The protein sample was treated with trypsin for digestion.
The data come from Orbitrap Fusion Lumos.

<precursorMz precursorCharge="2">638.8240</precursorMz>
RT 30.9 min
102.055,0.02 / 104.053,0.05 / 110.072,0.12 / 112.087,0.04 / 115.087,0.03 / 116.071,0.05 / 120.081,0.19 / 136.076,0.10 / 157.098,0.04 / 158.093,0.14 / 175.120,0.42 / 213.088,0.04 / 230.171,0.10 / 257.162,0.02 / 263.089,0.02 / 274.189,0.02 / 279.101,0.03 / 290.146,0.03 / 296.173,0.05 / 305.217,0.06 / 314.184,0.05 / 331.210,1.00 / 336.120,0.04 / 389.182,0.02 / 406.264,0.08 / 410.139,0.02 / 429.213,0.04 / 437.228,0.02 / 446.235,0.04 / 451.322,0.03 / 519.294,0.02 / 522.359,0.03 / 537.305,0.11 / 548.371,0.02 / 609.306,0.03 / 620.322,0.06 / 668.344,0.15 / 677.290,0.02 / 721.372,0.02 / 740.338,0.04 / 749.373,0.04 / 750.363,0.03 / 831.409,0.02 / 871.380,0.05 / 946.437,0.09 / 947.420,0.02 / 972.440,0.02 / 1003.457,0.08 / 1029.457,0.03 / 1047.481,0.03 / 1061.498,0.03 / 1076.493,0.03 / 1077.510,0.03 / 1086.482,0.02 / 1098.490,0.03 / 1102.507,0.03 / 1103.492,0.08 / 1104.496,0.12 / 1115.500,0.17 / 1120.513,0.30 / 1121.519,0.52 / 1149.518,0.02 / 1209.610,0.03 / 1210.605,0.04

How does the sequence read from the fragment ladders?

Precursor m/z 638.8240, charge 2+, neutral mass 1275.633 Da.

Reading from the C-terminal end, the y series starts at water plus a proton (19.018):
y1 175.120: +156.102 = R
y2 274.189: +99.069 = V
y3 331.210: +57.021 = G
y4 446.235: +115.025 = D
y5 609.306: +163.071 = Y
y6 740.338: +131.032 = M
y7 871.380: +131.042 = M
The gap from the last y ion to the whole peptide (MH+) is 405.26, which corresponds to T with the terminal +304.21

Reading from the N-terminal end, the b series starts at a proton (1.007):
b1 406.264: +405.257 = T with the terminal +304.21
b2 537.305: +131.041 = M
b3 668.344: +131.039 = M
b4 831.409: +163.065 = Y
b5 946.437: +115.028 = D
b6 1003.457: +57.020 = G
Subtracting water and the last b ion from MH+: 255.17 = a gap (could be R + V, in either order)

The spectrum matches [TMTpro]-TMMYDGVR, whose calculated mass is 1275.628 Da.

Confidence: high
Peak identities: 175.120 y1+, 274.189 y2+, 331.210 y3+, 446.235 y4+, 609.306 y5+, 740.338 y6+, 871.380 y7+, 406.264 b1+, 537.305 b2+, 668.344 b3+, 831.409 b4+, 946.437 b5+, 1003.457 b6+, 158.093 y1-NH3+, 257.162 y2-NH3+, 314.184 y3-NH3+, 429.213 y4-NH3+, 519.294 b2-H2O+, 157.098 internal-GV, 263.089 internal-MM, 279.101 internal-YD, 336.120 internal-YDG, 410.139 internal-MYD, 104.053 Imm-M, 112.087 Imm-R-NH3, 136.076 Imm-Y, 305.217 cleaved tag